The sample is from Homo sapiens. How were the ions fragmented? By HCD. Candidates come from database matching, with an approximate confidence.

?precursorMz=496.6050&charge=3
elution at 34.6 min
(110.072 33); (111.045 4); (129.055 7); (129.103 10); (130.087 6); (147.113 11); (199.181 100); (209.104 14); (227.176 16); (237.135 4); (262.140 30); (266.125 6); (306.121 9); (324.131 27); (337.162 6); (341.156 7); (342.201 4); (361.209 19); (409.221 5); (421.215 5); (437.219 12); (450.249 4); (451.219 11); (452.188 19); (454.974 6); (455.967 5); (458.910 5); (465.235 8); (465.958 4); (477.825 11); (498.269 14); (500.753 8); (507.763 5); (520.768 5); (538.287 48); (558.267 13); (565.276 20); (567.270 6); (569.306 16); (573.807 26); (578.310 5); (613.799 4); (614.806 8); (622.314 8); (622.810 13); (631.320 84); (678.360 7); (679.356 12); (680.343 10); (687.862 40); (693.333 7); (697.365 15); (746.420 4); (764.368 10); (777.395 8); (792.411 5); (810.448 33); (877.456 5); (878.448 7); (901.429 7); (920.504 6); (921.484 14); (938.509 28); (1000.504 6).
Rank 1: LIDAHQLQAHVDK [99%]
Mods: none; Chemical formula: C65H106N20O20; Monoisotopic mass: 1486.7892 Da; Matched intensity: 77%; Protein: Indoleamine 2,3-dioxygenase 2 (IDO2, Q6ZQW0); Residues: 53-65; Species: Homo sapiens; Order not shown by the fragments: none
Fragment annotation:
- 199.181: a2
- 631.320: y11++
- 538.287: y9++
- 687.862: y12++
- 810.448: y7
- 110.072: Imm-H
- 262.140: y2
- 938.509: y8
- 324.131: int(DAH)
- 573.807: y10++
- 452.188: int(DAHQ)
- 361.209: y3
- 227.176: b2
- 569.306: y5
- 697.365: y6
- 498.269: y4
- 921.484: y8-NH3
- 209.104: int(AH)
- 622.810: y11-NH3++
- 679.356: y6-H2O
- 437.219: int(IDAH)
- 147.113: y1
- 680.343: y6-NH3
- 129.103: y1-H2O
- 622.314: y11-H2O++
- 678.360: b6
- 266.125: int(HQ)
- 337.162: int(AHQ)
- 130.087: y1-NH3
- 920.504: y8-H2O
- 458.910: y12+++
- 421.215: y11+++
- 342.201: b3
- 450.249: int(AHQL)
- 237.135: int(HV)